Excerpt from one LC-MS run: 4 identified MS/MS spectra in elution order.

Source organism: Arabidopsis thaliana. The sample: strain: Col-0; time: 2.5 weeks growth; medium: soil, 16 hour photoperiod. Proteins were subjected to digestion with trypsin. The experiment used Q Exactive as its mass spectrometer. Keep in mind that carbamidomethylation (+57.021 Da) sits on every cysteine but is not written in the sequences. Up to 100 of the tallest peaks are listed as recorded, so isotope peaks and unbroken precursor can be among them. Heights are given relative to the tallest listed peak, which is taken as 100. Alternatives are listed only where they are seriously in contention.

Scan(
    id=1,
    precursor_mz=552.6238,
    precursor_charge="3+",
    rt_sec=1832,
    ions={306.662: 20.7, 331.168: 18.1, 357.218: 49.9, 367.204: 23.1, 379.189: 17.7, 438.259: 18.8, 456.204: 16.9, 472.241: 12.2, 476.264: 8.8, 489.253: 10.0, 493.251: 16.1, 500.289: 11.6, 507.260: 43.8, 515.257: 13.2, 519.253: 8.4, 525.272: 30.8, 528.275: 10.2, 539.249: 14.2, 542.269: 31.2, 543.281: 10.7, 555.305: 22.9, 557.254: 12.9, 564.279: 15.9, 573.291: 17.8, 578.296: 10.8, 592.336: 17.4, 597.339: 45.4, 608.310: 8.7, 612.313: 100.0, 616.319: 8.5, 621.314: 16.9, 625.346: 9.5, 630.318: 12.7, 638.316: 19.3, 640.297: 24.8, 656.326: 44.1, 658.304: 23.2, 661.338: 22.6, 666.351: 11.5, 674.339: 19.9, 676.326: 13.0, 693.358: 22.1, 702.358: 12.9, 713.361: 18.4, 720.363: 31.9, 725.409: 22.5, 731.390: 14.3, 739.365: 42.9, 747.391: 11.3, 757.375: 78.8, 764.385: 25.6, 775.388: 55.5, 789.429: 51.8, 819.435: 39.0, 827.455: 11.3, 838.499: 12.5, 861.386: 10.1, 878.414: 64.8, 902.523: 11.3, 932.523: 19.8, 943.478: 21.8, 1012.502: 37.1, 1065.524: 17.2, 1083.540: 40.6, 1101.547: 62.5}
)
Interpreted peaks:
357.218 → y4
472.241 → b5
573.291 → b6 +T
674.339 → b7 +T
775.388 → b8 +T
943.478 → b10 +PA
1101.547 → b12 +SA
656.326 → b7-H2O
757.375 → b8-H2O
1012.502 → b11-H2O
1083.540 → b12-H2O
747.391 → a8
525.272 → int. PASAPT
What it could be:
* VPSSTTTTPASAPTPAAV (90%)
Cleavages seen: 7 of 17

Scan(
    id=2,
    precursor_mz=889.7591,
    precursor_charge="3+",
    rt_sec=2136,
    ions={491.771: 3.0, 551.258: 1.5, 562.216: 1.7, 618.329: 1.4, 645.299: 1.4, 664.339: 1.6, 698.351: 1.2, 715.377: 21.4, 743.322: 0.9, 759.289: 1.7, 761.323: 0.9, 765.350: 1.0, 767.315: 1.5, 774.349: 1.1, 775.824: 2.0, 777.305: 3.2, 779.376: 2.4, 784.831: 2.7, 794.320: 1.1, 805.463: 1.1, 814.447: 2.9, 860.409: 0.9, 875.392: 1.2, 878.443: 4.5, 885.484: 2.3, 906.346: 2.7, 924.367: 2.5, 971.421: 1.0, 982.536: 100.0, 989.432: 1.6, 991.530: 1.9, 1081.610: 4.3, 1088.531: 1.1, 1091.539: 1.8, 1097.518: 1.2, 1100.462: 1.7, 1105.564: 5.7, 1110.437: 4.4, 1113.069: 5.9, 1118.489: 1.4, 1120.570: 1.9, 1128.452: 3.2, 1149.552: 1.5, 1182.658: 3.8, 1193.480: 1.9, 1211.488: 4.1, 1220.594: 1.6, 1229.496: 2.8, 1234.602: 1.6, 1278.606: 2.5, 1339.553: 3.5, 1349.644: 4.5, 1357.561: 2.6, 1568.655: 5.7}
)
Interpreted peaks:
618.329 → y6
715.377 → y7 +P
814.447 → y8 +V
885.484 → y9 +A
982.536 → y10 +P
491.771 → y10++
1081.610 → y11 +V
1182.658 → y12 +T
924.367 → b8
1128.452 → b10 +GF
1229.496 → b11 +T
1357.561 → b12 +Q
698.351 → y7-NH3
562.216 → b5-H2O
777.305 → b7-H2O
906.346 → b8-H2O
1110.437 → b10-H2O
1211.488 → b11-H2O
1339.553 → b12-H2O
1568.655 → b14-H2O
1100.462 → a10
What it could be:
* EGTYENTEGFTQQTVPAVPTVGDAR (90%)
Cleavages seen: 11 of 24

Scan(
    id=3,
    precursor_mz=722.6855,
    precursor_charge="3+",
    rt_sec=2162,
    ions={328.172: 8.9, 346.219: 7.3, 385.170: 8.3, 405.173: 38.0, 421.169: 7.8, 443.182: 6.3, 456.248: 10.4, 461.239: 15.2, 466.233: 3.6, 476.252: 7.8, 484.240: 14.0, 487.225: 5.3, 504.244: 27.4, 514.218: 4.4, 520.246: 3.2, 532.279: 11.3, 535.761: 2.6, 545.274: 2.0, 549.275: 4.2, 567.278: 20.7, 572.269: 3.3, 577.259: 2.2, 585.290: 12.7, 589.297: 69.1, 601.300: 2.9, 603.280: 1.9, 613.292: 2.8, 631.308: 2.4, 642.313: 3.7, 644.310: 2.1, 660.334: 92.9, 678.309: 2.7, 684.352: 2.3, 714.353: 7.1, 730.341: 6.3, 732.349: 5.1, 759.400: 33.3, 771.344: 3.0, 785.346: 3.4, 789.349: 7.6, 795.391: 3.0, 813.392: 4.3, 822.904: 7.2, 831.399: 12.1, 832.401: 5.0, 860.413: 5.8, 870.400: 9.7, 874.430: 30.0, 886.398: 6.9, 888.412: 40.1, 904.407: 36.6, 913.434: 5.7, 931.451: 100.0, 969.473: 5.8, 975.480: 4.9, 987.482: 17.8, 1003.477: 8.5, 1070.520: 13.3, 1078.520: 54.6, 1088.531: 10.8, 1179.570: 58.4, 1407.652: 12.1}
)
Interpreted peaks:
461.239 → y4
532.279 → y5 +A
589.297 → y6 +G
660.334 → y7 +A
759.400 → y8 +V
874.430 → y9 +D
931.451 → y10 +G
466.233 → y10++
1078.520 → y11 +F
1179.570 → y12 +T
405.173 → b3 +FQE
504.244 → b4 +V
601.300 → b5 +P
730.341 → b6 +E
831.399 → b7 +T
888.412 → b8 +G
987.482 → b9 +V
1088.531 → b10 +T
1407.652 → b13 +FGD
572.269 → y6-NH3
913.434 → y10-H2O
631.308 → y13-NH3++
822.904 → y17-H2O++
487.225 → b4-NH3
870.400 → b8-H2O
969.473 → b9-H2O
1070.520 → b10-H2O
476.252 → a4
860.413 → a8
484.240 → int. PETGV
585.290 → int. PETGVT
832.401 → b7 13C
What it could be:
* FQEVPETGVTFGDVAGADQAK (99%)
Cleavages seen: 15 of 20

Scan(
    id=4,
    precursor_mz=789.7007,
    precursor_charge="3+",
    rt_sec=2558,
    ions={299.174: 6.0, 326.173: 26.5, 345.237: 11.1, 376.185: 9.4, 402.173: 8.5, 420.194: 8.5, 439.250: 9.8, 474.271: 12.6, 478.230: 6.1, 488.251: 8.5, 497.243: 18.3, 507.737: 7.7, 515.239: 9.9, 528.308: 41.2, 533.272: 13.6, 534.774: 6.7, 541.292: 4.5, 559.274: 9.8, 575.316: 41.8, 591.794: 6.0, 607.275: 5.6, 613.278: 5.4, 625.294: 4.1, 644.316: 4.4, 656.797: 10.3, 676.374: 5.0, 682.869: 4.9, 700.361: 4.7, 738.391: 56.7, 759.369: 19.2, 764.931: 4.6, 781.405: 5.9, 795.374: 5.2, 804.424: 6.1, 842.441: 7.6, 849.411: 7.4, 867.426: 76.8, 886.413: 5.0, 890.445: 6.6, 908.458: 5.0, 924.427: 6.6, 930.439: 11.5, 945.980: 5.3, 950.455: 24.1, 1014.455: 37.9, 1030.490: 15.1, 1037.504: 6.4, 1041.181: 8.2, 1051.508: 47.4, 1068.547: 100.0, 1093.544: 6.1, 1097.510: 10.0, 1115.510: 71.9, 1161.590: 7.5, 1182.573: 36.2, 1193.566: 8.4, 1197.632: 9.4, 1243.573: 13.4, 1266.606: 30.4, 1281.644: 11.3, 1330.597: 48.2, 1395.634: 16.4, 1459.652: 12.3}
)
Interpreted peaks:
474.271 → y4
575.316 → y5 +T
738.391 → y6 +Y
867.426 → y7 +E
1014.455 → y8 +M(ox)
507.737 → y8++
1115.510 → y9 +T
1243.573 → y10 +Q
1330.597 → y11 +S
1459.652 → y12 +E
420.194 → b4
533.272 → b5 +I
795.374 → b7 +FD
908.458 → b8 +L
1037.504 → b9 +E
849.411 → y7-H2O
1051.508 → y9-CH4SO
1097.510 → y9-H2O
613.278 → y10-H2O++
1266.606 → y11-CH4SO
656.797 → y11-H2O++
402.173 → b4-H2O
890.445 → b8-H2O
What it could be:
* GFSQIFDLESQTM(ox)EYTEAVR (99%)
Cleavages seen: 12 of 19